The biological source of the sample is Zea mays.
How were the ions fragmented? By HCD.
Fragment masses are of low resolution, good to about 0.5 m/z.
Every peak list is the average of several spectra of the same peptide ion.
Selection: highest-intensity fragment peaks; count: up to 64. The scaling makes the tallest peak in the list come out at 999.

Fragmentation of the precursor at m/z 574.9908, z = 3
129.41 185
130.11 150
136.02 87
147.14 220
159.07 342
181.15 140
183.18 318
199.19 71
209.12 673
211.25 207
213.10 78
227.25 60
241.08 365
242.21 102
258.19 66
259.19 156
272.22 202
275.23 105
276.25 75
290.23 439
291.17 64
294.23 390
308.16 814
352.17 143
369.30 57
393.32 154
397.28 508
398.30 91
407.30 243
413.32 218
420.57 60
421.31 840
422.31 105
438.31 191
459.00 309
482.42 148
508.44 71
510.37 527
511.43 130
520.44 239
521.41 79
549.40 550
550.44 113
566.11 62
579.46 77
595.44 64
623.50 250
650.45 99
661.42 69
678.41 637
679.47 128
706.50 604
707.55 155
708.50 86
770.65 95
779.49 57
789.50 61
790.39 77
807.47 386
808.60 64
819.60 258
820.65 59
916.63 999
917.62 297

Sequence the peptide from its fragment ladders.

With m/z 574.9908 and charge 3+, the precursor has a neutral mass of 1721.951 Da.

For the y series, read from the C-terminus and start from water plus a proton (19.018):
y1 147.14: +128.12 = K/Q
y2 294.23: +147.09 = F
y3 407.30: +113.07 = L/I
y4 520.44: +113.14 = L/I
y5 706.50: +186.06 = W
y6 819.60: +113.10 = L/I
y7 916.63: +97.03 = P
From: last y ion; to: whole peptide (MH+); difference: 806.33 = residues left unassigned

Stepping through the b ions from the N-terminus, beginning from a proton (1.007):
b2 209.12: +208.11 = a gap, perhaps A + H
b3 308.16: +99.04 = V
b4 421.31: +113.15 = L/I
b5 549.40: +128.09 = K/Q
b6 678.41: +129.01 = E
b7 807.47: +129.06 = E

These singly charged ions give only part of the sequence: <gap 208.11>VL(K/Q)EEPLWLLF(K/Q). Leu and Ile weigh the same, so both are written L.

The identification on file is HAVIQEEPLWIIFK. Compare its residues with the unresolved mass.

208.11: HA, 208.096 by calculation
Peptide mass: 1721.950 Da (calculated).

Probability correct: 0.99
Peaks accounted for: 130.11 (y1-NH3+), 147.14 (y1+), 159.07 (imm W), 181.15 (a2+), 209.12 (b2+), 211.25 (b4++), 275.23 (b5++), 290.23 (b3-H2O+), 294.23 (y2+), 308.16 (b3+), 393.32 (a4+), 407.30 (y3+), 421.31 (b4+), 422.31 (b4+ isotope), 459.00 (y7++), 520.44 (y4+), 549.40 (b5+), 550.44 (b5+ isotope), 661.42 (b6-NH3+), 678.41 (b6+), 679.47 (b6+ isotope), 706.50 (y5+), 707.55 (y5+ isotope), 790.39 (b7-NH3+), 807.47 (b7+), 808.60 (b7+ isotope), 819.60 (y6+), 820.65 (y6+ isotope), 916.63 (y7+), 917.62 (y7+ isotope)